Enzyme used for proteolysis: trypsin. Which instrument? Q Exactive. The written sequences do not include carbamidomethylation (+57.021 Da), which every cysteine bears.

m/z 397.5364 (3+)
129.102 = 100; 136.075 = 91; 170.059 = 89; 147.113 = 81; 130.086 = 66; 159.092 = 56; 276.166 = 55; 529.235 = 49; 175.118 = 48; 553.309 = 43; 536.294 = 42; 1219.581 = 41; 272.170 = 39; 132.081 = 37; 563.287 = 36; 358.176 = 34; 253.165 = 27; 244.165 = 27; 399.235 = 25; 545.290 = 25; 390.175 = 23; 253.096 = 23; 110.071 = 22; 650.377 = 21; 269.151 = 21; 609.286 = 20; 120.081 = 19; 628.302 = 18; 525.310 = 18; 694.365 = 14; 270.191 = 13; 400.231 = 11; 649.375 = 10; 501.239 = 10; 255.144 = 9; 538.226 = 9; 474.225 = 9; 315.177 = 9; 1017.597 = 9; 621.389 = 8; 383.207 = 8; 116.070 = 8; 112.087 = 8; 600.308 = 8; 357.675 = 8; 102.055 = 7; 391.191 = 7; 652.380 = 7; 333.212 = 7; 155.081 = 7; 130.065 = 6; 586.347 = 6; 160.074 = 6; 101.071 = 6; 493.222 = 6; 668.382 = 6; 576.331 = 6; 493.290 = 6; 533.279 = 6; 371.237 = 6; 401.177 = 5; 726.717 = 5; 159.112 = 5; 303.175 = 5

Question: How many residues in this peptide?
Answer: 9 residues.

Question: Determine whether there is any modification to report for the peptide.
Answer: No modifications to list.

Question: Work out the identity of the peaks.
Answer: 175.118 y1, 272.170 y2, 400.231 y3, 563.287 y4, 529.235 b4, 628.302 b5, 255.144 y2-17, 501.239 a4, 600.308 a5, 101.071 imm Q, 102.055 imm E, 112.087 imm R-17, 136.075 imm Y

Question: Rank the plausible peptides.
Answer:
1. NREEVYQPR (near certain)

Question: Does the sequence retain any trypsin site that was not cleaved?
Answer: Total missed: 1 (after R2).

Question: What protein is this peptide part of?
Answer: AT24804p (CG31025, Q6NN96), residues 77 to 85; number of other genes with the same peptide: 1.